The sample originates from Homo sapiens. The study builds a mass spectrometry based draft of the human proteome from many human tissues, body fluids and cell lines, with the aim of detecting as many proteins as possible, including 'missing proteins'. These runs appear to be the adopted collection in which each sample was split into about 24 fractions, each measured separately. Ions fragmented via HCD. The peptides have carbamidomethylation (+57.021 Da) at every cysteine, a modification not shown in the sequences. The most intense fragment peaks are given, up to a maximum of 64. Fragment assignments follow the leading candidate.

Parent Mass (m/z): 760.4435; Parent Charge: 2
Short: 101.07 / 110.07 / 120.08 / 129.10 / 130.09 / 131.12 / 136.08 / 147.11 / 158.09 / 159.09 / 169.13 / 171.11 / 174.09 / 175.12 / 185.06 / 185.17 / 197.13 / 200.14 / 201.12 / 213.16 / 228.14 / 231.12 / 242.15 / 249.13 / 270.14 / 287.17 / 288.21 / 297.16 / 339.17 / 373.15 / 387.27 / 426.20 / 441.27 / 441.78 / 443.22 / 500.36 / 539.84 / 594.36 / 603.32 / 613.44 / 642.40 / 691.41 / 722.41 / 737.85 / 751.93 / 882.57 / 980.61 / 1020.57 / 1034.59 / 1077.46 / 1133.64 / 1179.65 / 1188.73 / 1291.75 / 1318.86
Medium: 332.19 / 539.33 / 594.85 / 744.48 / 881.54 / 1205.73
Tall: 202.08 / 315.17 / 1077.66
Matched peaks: 175.12: y1, 288.21: y2, 387.27: y3, 500.36: y4, 613.44: y5, 744.48: y6, 881.54: y7, 441.27: y7²⁺, 980.61: y8, 1077.66: y9, 539.33: y9²⁺, 1205.73: y10, 202.08: b2, 315.17: b3, 443.22: b4, 158.09: y1-NH3, 594.85: y10-NH3²⁺, 185.06: b2-NH3, 297.16: b3-H2O, 426.20: b4-NH3, 174.09: a2, 287.17: a3, 751.93: precursor-NH3²⁺, 169.13: PV-CO internal, 185.17: LV-CO internal, 197.13: PV internal, 200.14: NL-CO internal, 213.16: LV internal, 228.14: NL internal, 242.15: LQ internal, 101.07: imm(Q), 110.07: imm(H)
Peptide matches: {"SNLQPVHMILVLR": "99%"}
Theoretical neutral mass: 1518.8705 Da
Precursor error: +1.3 ppm
Explained intensity: 79%
Backbone bonds with an ion: 11 of 12
Protein: Coatomer subunit alpha (COPA, P53621)
Location: 1094-1106
Organism: Homo sapiens
Precursor neutral mass: 1518.872 Da
Order not fixed by the main ion series: S1-N2